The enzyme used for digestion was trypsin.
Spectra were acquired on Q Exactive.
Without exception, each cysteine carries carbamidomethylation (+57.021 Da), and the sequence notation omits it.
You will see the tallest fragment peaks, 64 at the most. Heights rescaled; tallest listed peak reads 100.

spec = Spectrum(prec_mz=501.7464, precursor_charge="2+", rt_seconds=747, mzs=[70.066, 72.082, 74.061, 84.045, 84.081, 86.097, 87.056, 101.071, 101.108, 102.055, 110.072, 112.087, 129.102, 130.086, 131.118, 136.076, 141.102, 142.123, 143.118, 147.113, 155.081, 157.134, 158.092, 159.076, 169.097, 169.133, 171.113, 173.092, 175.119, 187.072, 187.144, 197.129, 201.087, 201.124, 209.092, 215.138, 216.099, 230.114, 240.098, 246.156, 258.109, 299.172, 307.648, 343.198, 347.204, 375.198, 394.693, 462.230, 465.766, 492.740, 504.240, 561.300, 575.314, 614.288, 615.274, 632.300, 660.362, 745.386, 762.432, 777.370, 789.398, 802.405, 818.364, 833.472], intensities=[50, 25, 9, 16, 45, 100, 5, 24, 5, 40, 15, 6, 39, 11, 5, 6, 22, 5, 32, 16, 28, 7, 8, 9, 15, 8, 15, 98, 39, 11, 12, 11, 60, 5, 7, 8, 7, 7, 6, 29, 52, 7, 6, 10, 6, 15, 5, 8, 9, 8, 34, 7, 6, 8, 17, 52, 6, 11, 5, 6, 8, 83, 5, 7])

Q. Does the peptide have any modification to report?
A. No, none to report.

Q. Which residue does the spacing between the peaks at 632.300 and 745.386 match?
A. With a residue mass of 113.084, leucine or isoleucine (L/I) matches the gap of 113.086.

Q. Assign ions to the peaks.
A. 175.119 y1 +R, 246.156 y2 +A, 375.198 y3 +E, 504.240 y4 +E, 632.300 y5 +Q, 745.386 y6 +L, 802.405 y7 +G, 201.087 b2 +AE, 258.109 b3 +G, 158.092 y1-NH3, 614.288 y5-H2O, 615.274 y5-NH3, 307.648 y5-H2O(2+), 240.098 b3-H2O, 173.092 a2, 230.114 a3, 492.740 parent-H2O(2+), 143.118 GL-CO internal, 159.076 EG-CO internal, 171.113 GL internal, 187.072 EG internal, 299.172 GLQ internal, 84.045 immonium E-H2O, 86.097 immonium L/I, 101.071 immonium Q, 102.055 immonium E, 112.087 immonium R-NH3

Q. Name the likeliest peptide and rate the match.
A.
1. AEGLQEEAR: secure, 99%
Further peaks fit a co-eluting peptide: QPSDLDTAR (2+), giving 347.204 y3, 462.230 y4, 575.314 y5, 777.370 y7